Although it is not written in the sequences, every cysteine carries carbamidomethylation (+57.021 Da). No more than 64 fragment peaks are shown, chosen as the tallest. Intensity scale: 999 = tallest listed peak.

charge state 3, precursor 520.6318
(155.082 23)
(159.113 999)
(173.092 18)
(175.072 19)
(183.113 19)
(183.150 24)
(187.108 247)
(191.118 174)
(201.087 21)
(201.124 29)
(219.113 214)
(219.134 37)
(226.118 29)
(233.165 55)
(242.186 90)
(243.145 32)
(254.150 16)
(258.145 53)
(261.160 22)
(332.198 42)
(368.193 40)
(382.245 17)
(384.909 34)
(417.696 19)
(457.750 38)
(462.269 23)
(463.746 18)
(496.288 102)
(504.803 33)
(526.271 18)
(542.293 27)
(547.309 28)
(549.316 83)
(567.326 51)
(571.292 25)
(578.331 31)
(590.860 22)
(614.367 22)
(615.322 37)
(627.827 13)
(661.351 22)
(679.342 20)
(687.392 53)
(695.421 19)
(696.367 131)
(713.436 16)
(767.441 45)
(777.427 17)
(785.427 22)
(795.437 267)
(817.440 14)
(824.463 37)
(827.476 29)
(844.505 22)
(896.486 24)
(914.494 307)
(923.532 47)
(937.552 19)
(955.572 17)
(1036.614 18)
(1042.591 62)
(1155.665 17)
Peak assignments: 219.134 (y2+), 547.309 (y5+), 661.351 (y6+), 817.440 (y8+), 914.494 (y9+), 457.750 (y9++), 1042.591 (y10+), 1155.665 (y11+), 687.392 (y13++), 187.108 (b2+), 258.145 (b3+), 201.124 (y2-H2O+), 896.486 (y9-H2O+), 159.113 (a2+), 155.082 (int(PG)), 173.092 (int(AE-CO)), 191.118 (int(AF-CO)), 201.087 (int(AE)), 219.113 (int(AF)), 233.165 (int(FI-CO)), 242.186 (int(IK)), 243.145 (int(NK)), 254.150 (int(PGV)), 261.160 (int(FI)), 332.198 (int(AFI)), 368.193 (int(PGVN)), 382.245 (int(KPGV)), 496.288 (int(PGVNK)), 567.326 (int(PGVNKA))
Match: SVAFIKPGVNKAEVT
ID confidence: confident
Formula: C71H118N18O21 | Mass error: +1.1 ppm | Share of listed intensity explained: 70% | Backbone bonds with an ion: 9 of 14 | Neutral mass: 1558.874 Da

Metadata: The analysis was done without digesting the sample with a protease. Instrument for these spectra: Q Exactive.